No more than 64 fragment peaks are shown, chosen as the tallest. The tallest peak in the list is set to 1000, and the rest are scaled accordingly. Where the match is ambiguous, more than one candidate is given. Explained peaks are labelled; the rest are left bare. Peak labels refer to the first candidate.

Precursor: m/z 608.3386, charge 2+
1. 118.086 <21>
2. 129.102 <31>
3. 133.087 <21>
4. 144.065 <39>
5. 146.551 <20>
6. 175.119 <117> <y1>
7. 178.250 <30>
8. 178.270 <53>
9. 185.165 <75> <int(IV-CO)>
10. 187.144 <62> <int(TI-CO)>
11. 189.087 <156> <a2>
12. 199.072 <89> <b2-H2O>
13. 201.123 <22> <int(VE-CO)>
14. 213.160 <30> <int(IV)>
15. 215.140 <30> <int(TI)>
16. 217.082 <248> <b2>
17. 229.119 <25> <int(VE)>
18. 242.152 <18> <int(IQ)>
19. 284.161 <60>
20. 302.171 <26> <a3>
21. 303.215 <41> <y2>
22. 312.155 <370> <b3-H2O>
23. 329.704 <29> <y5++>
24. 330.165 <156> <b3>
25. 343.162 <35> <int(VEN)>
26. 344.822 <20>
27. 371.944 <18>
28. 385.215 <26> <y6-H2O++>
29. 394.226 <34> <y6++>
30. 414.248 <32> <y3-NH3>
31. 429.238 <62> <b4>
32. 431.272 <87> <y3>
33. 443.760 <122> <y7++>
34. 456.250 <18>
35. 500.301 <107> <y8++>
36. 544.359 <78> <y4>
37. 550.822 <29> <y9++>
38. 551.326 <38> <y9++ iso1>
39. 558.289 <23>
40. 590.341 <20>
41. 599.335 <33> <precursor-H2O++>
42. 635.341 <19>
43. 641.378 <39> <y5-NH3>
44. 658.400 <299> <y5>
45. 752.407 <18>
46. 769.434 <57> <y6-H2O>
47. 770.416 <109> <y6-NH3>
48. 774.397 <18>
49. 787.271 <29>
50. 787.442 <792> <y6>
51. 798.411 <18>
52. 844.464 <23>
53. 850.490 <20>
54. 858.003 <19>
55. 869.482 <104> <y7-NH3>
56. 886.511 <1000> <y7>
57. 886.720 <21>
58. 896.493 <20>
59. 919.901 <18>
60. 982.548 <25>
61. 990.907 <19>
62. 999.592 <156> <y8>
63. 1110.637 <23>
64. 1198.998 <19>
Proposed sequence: DTIVENIQKR
Assignment confidence: 0.99
Other possibilities: nothing close
PTMs: none
Theoretical neutral mass: 1214.6619 Da
Precursor error: +0.6 ppm
Explained intensity: 87%
Backbone bonds with an ion: 9 of 9
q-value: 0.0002
Protein match: DNA polymerase alpha catalytic subunit (POLA1, P09884)
Residues: 1106-1115
Protein's organism: Homo sapiens

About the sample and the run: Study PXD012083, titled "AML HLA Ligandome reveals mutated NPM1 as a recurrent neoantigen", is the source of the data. The origin of the sample is Homo sapiens. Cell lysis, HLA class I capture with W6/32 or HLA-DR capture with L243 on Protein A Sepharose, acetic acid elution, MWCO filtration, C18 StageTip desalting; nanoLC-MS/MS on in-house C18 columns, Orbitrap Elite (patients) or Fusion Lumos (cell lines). Sample details: clinical group: acute myeloid leukemia; extract: HLA-bound peptides (immunoprecipitation). The analysis was done without digesting the sample with a protease. Fragmentation was done with HCD.